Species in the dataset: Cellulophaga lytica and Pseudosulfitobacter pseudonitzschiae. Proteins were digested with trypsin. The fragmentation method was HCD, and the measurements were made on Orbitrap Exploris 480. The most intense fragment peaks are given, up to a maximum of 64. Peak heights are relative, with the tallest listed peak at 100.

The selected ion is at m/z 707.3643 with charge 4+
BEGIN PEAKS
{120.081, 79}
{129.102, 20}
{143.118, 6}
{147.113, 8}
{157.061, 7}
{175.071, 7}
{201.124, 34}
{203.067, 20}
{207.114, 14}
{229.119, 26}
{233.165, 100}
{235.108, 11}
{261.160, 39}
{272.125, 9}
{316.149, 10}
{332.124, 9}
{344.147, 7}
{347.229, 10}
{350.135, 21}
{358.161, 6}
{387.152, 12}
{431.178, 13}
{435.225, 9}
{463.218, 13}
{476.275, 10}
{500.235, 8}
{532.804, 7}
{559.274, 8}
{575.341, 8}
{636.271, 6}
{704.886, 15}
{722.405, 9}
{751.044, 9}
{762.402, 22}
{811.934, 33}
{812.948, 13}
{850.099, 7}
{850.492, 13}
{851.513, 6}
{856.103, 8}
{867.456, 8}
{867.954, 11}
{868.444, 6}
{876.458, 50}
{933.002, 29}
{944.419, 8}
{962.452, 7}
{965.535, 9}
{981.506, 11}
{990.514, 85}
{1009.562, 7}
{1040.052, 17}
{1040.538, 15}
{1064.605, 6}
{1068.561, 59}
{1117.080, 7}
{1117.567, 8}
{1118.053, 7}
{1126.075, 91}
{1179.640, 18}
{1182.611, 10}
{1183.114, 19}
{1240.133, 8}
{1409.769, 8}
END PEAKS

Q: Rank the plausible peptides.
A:
* IFSDIDGVDIEVDTKDVDKFVETVK - very high

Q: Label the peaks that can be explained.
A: 120.081 imm F | 129.102 y1-18 | 147.113 y1 | 175.071 internal SD-28 | 201.124 internal TV | 203.067 internal SD | 207.114 internal FS-28 | 229.119 internal DI | 233.165 a2 | 235.108 internal FS | 261.160 b2 | 272.125 internal DGV | 316.149 internal SDI | 332.124 internal FSD-18 | 344.147 internal DID | 347.229 y3 | 350.135 internal FSD | 358.161 internal DIE | 387.152 internal DGVD | 431.178 internal SDID | 435.225 a4 | 463.218 b4 | 476.275 y4 | 532.804 y9(2+) | 575.341 y5 | 704.886 y12(2+) | 722.405 y6 | 751.044 y20(3+) | 762.402 y13(2+) | 811.934 y14(2+) | 850.492 y7 | 856.103 y23(3+) | 867.456 y15-18(2+) | 867.954 y15-17(2+) | 876.458 y15(2+) | 933.002 y16(2+) | 962.452 b9 | 965.535 y8 | 981.506 y17-18(2+) | 990.514 y17(2+) | 1040.052 y18(2+) | 1064.605 y9 | 1068.561 y19(2+) | 1117.080 y20-18(2+) | 1117.567 b20-18(2+) | 1118.053 b20-17(2+) | 1126.075 y20(2+) | 1179.640 y10 | 1182.611 y21(2+) | 1183.114 y21(2+) M+1 | 1240.133 y22(2+)

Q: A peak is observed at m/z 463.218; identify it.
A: The ion at m/z 463.218 is b4, corresponding to the first 4 residues (IFSD), charge 1+.

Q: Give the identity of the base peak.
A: The m/z 233.165 peak is a2, meaning the first 2 residues (IF), charge 1+, minus CO.